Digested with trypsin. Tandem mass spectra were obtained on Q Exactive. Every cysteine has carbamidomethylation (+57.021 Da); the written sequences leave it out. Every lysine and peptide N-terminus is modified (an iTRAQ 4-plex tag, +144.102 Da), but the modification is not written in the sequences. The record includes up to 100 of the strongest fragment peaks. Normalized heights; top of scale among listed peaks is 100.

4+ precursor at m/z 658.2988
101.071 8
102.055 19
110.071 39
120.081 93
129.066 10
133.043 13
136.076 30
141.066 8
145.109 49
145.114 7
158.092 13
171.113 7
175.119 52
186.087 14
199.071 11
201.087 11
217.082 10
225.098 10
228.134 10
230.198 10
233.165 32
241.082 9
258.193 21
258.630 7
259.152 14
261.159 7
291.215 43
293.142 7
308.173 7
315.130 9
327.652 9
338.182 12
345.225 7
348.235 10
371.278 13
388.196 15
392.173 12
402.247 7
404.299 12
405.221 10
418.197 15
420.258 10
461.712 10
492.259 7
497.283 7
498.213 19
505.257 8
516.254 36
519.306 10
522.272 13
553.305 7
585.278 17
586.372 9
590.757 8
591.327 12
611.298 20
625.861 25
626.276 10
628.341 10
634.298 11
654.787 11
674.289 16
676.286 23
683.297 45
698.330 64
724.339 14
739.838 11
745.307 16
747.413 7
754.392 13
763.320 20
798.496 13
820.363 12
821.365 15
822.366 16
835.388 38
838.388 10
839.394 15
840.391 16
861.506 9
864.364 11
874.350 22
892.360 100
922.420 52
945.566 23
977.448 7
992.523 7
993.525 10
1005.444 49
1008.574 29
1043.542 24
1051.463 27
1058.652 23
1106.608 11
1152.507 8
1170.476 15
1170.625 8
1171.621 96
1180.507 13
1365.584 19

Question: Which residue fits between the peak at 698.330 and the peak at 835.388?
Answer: Spacing 137.058 -> histidine (H), residue mass 137.059.

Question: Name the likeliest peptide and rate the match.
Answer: NEQCSELFIGGAEESHSLCYR [99%]

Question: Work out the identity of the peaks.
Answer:
175.119: y1 +R
338.182: y2 +Y
498.213: y3 +C
611.298: y4 +L
698.330: y5 +S
835.388: y6 +H
418.197: y6^2+
922.420: y7 +S
461.712: y7^2+
1051.463: y8 +E
1180.507: y9 +E
590.757: y9^2+
626.276: y10^2+ +A
654.787: y11^2+ +G
1365.584: y12 +G
683.297: y12^2+
739.838: y13^2+ +I
259.152: b1 +N
388.196: b2 +E
516.254: b3 +Q
676.286: b4 +C
763.320: b5 +S
892.360: b6 +E
1005.444: b7 +L
1152.507: b8 +F
158.092: y1-17
674.289: y12-18^2+
745.307: b5-18
874.350: b6-18
864.364: a6
977.448: a7
129.066: int(GA)
171.113: int(IG)
186.087: int(GGA)
199.071: int(SE-18)
201.087: int(AE)
217.082: int(SE)
225.098: int(SH)
228.134: int(IGG)
233.165: int(LF-28)
261.159: int(LF)
315.130: int(GGAE)
101.071: immonium Q
102.055: immonium E
110.071: immonium H
120.081: immonium F
133.043: immonium C(cam)
136.076: immonium Y
145.109: tag ion